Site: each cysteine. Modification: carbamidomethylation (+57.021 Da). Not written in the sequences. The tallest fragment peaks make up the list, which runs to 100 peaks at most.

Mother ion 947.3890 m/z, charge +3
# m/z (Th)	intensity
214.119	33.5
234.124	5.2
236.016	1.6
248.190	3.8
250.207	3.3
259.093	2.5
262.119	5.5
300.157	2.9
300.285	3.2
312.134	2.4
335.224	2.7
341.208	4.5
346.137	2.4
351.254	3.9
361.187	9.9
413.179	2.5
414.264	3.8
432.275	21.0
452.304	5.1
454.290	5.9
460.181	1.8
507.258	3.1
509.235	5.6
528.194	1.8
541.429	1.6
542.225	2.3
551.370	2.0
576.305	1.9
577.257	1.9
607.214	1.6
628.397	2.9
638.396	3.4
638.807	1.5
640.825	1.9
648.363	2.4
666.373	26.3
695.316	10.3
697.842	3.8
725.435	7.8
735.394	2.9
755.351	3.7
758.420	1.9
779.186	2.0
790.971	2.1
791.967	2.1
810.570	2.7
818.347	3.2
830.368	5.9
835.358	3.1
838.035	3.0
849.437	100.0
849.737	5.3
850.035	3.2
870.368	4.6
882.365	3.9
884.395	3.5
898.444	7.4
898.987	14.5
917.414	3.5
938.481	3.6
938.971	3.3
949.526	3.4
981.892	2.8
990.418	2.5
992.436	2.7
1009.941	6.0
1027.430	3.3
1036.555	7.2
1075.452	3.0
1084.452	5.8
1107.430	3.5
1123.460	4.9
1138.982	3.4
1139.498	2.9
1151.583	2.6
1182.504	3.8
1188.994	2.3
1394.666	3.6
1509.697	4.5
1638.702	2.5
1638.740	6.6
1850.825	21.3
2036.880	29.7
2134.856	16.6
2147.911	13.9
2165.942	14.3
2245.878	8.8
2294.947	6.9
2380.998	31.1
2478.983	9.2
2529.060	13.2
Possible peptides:
* VNFSEEGET(ph)EEDDQDSSHSSVTTVK(+4) | 0.75
* VNFS(ph)EEGETEEDDQDSSHSSVTTVK(+4) | 0.25
Localization is not certain.
Protein: Torsin-1A-interacting protein 1 (TOR1AIP1, Q5JTV8); Location: 212-236; Neutral mass: 2839.145 Da
Peak identities for the first candidate: b2 214.119 | y2 250.207 | y3 351.254 | b3 361.187 | y4 452.304 | y5 551.370 | b5 577.257 | y6 638.396 | y13^2+ 697.842 | y7 725.435 | y14^2+ 755.351 | y16^2+ 884.395 | y9 949.526 | y10 1036.555 | y20-H2O^2+ 1123.460 | y11 1151.583 | y13 1394.666 | y14 1509.697 | y15 1638.740 | y17-H3PO4 1850.825 | y19-H3PO4 2036.880 | y19 2134.856 | y20-H3PO4 2165.942 | y20-H2O 2245.878 | y21-H3PO4 2294.947 | y23-H3PO4 2529.060

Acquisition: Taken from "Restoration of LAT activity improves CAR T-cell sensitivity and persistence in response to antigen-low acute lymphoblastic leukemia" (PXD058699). Species sampled: Homo sapiens. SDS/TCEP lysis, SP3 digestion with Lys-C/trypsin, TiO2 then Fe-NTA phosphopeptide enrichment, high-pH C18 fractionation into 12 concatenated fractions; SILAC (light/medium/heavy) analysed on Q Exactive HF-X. The protein sample was treated with trypsin for digestion. The peptides were measured on Q Exactive HF-X. Where isotope peaks gave a fragment's charge, it was converted to its singly charged m/z.